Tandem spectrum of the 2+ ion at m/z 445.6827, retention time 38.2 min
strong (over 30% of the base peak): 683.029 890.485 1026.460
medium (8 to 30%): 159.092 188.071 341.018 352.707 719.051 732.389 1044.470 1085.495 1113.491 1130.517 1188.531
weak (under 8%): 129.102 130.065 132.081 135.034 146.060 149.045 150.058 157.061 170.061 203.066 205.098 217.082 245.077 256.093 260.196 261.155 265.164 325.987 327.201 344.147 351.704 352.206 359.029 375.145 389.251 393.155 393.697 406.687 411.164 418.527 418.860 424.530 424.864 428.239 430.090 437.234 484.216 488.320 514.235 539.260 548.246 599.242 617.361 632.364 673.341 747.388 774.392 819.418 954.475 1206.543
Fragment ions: 150.058: y1+ +M, 245.077: b2+ +DE, 344.147: b3+ +V, 217.082: a2+
Sequence: DEVENPGM (likely, 75%)
Observed mass: 889.351 Da

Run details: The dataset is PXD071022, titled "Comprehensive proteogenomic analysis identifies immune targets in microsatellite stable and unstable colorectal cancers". Species: Homo sapiens. Sample details: material: primary tumor tissue (large intestine); clinical group: colorectal adenocarcinoma; extract: HLA class I peptides (W6/32 immunoprecipitation). Enzyme: none (no digestion step). Instrument for these spectra: Orbitrap Ascend.